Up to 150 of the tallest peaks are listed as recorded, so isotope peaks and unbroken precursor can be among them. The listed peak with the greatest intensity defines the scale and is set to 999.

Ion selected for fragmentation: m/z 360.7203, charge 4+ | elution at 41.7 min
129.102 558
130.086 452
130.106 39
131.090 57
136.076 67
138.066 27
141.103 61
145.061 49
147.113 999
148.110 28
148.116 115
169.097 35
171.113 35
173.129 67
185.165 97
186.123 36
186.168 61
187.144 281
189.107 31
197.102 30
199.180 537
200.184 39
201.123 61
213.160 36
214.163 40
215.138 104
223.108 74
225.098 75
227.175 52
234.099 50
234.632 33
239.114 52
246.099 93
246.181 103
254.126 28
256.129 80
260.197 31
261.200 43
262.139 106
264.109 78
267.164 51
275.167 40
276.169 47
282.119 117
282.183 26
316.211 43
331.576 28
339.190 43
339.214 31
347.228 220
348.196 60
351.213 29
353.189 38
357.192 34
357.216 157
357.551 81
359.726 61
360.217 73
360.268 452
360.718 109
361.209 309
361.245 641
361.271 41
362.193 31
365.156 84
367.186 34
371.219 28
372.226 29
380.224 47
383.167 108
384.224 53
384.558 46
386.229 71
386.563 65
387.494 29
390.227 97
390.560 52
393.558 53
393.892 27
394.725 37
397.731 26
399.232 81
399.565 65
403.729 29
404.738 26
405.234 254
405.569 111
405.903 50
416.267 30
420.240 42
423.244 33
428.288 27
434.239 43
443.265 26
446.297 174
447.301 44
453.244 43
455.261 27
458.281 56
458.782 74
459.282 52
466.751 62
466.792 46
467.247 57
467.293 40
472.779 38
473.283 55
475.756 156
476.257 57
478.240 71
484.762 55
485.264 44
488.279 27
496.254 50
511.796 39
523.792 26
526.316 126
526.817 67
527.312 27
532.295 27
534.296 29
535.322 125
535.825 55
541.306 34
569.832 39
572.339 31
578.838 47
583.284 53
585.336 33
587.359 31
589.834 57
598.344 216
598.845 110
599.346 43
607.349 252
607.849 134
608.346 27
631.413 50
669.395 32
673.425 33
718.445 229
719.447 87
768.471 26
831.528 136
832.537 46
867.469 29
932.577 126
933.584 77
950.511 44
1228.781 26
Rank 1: LIGSHTISK[+57.0215]VTVK
Confidence: 90%
Next best: nothing close
Chemical formula: C64H114N18O19; Explained intensity: 53%; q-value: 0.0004; Order not fixed by the main ion series: none
What each peak is: y1-H2O (129.102) | y1-NH3 (130.086) | y1-H2O iso1 (130.106) | y1-NH3 iso1 (131.090) | int(GS) (145.061) | y1 (147.113) | y1 iso1 (148.116) | int(IG) (171.113) | int(IS-CO) (173.129) | int(SH-CO) (197.102) | a2 (199.180) | a2 iso1 (200.184) | int(IS) (201.123) | y4-NH3 2+ (215.138) | int(SH) (225.098) | b2 (227.175) | int(HT) (239.114) | y2 (246.181) | int(GSH-H2O) (264.109) | int(GSH) (282.119) | y5 2+ (316.211) | y3 (347.228) | y6-NH3 2+ (351.213) | y9 3+ (357.216) | y9 3+ iso1 (357.551) | parent 4+ (360.718) | int(SK[+57.0215]V) (372.226) | int(GSHT) (383.167) | y10 3+ (386.229) | y10 3+ iso1 (386.563) | y7 2+ (416.267) | y4-H2O (428.288) | y4 (446.297) | y4 iso1 (447.301) | y8-NH3 2+ (458.281) | y8 2+ (466.792) | y8 2+ iso1 (467.293) | y9-H2O 2+ (526.316) | y9-H2O 2+ iso1 (526.817) | y9 2+ (535.322) | y9 2+ iso1 (535.825) | y10-H2O 2+ (569.832) | y10 2+ (578.838) | y11-H2O 2+ (598.344) | y11-H2O 2+ iso1 (598.845) | y11-H2O 2+ iso2 (599.346) | y11 2+ (607.349) | y11 2+ iso1 (607.849) | y11 2+ iso2 (608.346) | y5 (631.413) | y6 (718.445) | y6 iso1 (719.447) | y7 (831.528) | y7 iso1 (832.537) | y8 (932.577) | y8 iso1 (933.584)

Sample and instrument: Digestion: trypsin. Data were collected with HCD fragmentation on Orbitrap Exploris 480.